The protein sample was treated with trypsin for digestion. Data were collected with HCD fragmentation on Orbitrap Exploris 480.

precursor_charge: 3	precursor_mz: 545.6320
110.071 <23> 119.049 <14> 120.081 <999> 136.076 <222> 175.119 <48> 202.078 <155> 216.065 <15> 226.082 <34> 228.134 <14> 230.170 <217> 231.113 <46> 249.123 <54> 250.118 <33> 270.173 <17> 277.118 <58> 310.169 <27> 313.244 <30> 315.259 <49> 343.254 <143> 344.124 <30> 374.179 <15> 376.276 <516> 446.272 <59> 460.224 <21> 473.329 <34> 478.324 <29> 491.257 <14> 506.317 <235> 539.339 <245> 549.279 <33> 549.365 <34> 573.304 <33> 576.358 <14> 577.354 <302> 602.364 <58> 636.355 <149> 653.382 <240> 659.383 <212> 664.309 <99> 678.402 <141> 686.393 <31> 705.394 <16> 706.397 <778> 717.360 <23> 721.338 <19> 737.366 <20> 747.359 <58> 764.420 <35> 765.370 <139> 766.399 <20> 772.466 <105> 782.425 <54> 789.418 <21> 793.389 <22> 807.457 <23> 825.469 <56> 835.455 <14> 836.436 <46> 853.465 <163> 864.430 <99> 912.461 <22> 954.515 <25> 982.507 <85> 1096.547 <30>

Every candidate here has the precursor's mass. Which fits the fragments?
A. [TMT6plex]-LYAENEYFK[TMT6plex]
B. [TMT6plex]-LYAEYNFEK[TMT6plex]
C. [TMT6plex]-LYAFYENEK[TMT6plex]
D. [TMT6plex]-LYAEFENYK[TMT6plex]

It is D, [TMT6plex]-LYAEFENYK[TMT6plex]. Matched b and y ions per candidate: 5 for A, 5 for B, 4 for C and 12 for D.

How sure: high, 99%
Marked peaks:
376.276 → y1
539.339 → y2
270.173 → y2^2+
653.382 → y3
782.425 → y4
343.254 → b1
506.317 → b2
577.354 → b3
706.397 → b4
853.465 → b5
982.507 → b6
1096.547 → b7
636.355 → y3-NH3
764.420 → y4-H2O
912.461 → y5-NH3
835.455 → b5-H2O
315.259 → a1
478.324 → a2
549.365 → a3
678.402 → a4
825.469 → a5
954.515 → a6
249.123 → EF-CO internal
277.118 → EF internal
120.081 → imm. F
136.076 → imm. Y
230.170 → intact tag